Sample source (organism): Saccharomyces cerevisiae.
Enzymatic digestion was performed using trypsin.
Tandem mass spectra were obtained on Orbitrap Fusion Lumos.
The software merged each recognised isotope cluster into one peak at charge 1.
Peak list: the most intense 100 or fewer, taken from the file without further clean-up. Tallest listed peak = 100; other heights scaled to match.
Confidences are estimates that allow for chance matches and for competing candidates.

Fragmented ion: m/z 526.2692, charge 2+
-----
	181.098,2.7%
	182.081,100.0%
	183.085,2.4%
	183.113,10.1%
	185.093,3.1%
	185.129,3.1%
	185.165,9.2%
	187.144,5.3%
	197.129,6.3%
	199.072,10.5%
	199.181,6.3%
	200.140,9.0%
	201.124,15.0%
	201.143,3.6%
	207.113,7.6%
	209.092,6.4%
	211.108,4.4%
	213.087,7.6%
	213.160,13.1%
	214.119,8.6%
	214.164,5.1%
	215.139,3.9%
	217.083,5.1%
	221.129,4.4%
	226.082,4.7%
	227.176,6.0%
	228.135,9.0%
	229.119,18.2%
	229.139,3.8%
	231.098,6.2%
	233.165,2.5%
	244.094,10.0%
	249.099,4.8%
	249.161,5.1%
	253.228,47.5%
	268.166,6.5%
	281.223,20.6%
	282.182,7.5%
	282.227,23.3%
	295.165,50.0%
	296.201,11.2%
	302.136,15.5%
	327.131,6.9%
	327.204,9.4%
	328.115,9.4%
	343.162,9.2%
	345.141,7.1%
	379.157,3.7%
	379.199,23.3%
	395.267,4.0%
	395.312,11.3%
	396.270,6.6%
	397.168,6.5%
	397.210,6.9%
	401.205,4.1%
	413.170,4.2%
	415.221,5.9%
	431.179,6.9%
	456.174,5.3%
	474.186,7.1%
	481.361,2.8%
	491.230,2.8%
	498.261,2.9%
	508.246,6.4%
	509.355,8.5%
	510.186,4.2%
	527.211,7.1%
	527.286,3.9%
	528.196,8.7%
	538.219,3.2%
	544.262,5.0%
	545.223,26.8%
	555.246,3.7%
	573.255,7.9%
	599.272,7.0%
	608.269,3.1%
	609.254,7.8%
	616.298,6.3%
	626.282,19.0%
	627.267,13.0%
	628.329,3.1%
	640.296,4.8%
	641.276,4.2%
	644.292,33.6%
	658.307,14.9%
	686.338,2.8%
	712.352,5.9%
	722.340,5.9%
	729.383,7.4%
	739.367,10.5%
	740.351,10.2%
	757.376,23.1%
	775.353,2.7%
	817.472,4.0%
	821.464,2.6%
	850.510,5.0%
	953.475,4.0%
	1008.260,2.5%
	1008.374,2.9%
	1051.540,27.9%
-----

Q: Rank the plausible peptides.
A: VNETEAILY
Confidence: very high, 99%

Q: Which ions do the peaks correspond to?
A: y1 +Y = 182.081 | y2 +L = 295.165 | b2 +VN = 214.119 | b3 +E = 343.162 | b5 +TE = 573.255 | b6 +A = 644.292 | b7 +I = 757.376 | b5-18 = 555.246 | b6-18 = 626.282 | b6-17 = 627.267 | b7-18 = 739.367 | b7-17 = 740.351 | a6 = 616.298 | a7 = 729.383 | prec = 1051.540 | int TEA = 302.136 | int NET-18 = 327.131 | int NET = 345.141 | int TEAI = 415.221 | int ETEA = 431.179 | int NETE = 474.186 | y1 iso1 = 183.085

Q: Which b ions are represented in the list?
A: b2, b3, b5, b6 and b7.

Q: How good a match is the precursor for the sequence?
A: Theoretical m/z 526.2689; mass error +0.5 ppm.

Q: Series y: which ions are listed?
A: y1 and y2.

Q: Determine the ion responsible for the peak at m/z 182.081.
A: The identity of the m/z 182.081 peak is y1: the last residue (Y), charge 1+.